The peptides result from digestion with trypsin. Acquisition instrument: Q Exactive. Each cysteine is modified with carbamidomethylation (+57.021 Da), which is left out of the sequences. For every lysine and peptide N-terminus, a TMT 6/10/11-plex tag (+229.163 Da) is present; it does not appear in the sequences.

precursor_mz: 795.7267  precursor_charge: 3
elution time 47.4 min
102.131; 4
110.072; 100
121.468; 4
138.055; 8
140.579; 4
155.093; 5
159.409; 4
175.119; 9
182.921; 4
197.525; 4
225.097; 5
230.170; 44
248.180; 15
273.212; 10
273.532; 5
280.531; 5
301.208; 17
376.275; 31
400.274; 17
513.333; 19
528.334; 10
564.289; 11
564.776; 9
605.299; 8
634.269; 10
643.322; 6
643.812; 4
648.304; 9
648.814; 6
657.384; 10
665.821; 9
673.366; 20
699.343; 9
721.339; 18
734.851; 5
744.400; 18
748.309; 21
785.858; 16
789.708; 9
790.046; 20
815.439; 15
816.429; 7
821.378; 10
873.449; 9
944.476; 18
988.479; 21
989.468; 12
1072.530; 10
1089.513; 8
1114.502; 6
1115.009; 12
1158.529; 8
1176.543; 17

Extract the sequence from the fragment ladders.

Precursor m/z 795.7267 at 3+ works out to 2384.158 Da neutral mass.

Reading the y ions from the C-terminus, with water plus a proton (19.018) as the start:
y1 376.275: +357.257 = K(+229.16)
y2 513.333: +137.058 = H
y3 673.366: +160.033 = C(+57.02)
y4 744.400: +71.034 = A
y5 815.439: +71.039 = A
y6 944.476: +129.037 = E
y7 1072.530: +128.054 = Q
Difference between MH+ and the last y ion: 1312.64 = unidentified residues

b ions in order from the N-terminus, measured from a proton (1.007):
b1 301.208: +300.201 = A with the terminal +229.16
b2 400.274: +99.066 = V
b3 528.334: +128.060 = Q
b4 657.384: +129.050 = E
b6 873.449: +216.065 = possibly D + T, or E + S (order not shown)
b7 988.479: +115.030 = D
b8 1089.513: +101.034 = T
b9 1176.543: +87.030 = S

Across the two ladders, b 1176.543 to the complement of y 1072.530: 137.10 = H

These singly charged ions give only part of the sequence: AVQE<216.065>DTSHQEAACHK.

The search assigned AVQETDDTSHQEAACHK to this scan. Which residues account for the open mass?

216.065: TD, 216.075 by calculation
Total: 2384.143 Da calculated, 2384.158 Da from the precursor.

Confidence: near certain
Fragment assignments:
  110.07 imm. H
  230.17 intact tag
  376.28 y1
  988.48 b7
  673.37 y3
  790.05 precursor-17^3
  513.33 y2
  744.40 y4
  721.34 b11^2
  944.48 y6
  400.27 b2
  1176.54 b9
  301.21 b1
  785.86 b12^2
  815.44 y5
  273.21 a1
  528.33 b3
  821.38 b13^2
  1072.53 y7
  657.38 b4
  648.30 b10-18^2
  789.71 precursor-18^3
  873.45 b6
  699.34 y10^2
  1089.51 b8
  605.30 y8^2
  1158.53 b9-18
  648.81 y9^2
  225.10 int SH